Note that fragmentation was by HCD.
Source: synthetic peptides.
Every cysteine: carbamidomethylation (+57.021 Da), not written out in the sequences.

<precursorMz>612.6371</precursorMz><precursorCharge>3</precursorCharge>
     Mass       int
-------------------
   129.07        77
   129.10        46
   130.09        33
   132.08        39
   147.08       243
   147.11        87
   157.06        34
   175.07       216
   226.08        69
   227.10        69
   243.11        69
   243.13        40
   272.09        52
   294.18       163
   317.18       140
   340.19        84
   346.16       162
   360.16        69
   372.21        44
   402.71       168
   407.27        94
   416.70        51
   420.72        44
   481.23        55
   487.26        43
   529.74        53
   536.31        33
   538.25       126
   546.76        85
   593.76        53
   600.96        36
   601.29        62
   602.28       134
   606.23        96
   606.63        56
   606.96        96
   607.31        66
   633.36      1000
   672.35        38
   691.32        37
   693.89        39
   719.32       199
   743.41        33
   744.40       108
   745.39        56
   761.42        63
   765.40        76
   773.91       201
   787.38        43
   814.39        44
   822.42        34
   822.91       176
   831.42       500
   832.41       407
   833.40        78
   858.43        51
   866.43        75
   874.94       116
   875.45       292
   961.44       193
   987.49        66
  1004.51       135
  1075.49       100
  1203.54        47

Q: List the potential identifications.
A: SSDCRILENQPEIFK (0.99)

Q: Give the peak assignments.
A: 129.10 = y1-18, 130.09 = y1-17, 147.08 = a2, 147.11 = y1, 157.06 = b2-18, 175.07 = b2, 227.10 = int(PE), 243.11 = int(NQ), 243.13 = int(LE), 272.09 = b3-18, 294.18 = y2, 317.18 = y5(2+), 340.19 = int(PEI), 360.16 = b6(2+), 372.21 = y6-18(2+), 407.27 = y3, 416.70 = b7(2+), 481.23 = b8(2+), 487.26 = int(PEIF), 529.74 = b9-17(2+), 536.31 = y4, 538.25 = b9(2+), 593.76 = b10-17(2+), 602.28 = b10(2+), 606.23 = b5, 606.63 = precursor-18(3+), 606.96 = precursor-17(3+), 633.36 = y5, 691.32 = a6, 693.89 = y11(2+), 719.32 = b6, 743.41 = y6-18, 744.40 = y6-17, 761.42 = y6, 765.40 = y12-17(2+), 773.91 = y12(2+), 814.39 = b7-18, 822.42 = y13-18(2+), 822.91 = y13-17(2+), 831.42 = y13(2+), 858.43 = y7-17, 866.43 = y14-17(2+), 874.94 = y14(2+), 961.44 = b8, 987.49 = y8-17, 1004.51 = y8, 1075.49 = b9, 1203.54 = b10

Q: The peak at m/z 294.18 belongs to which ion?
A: The peak at m/z 294.18 is assigned to y2, which represents the last 2 residues (FK), charge 1+.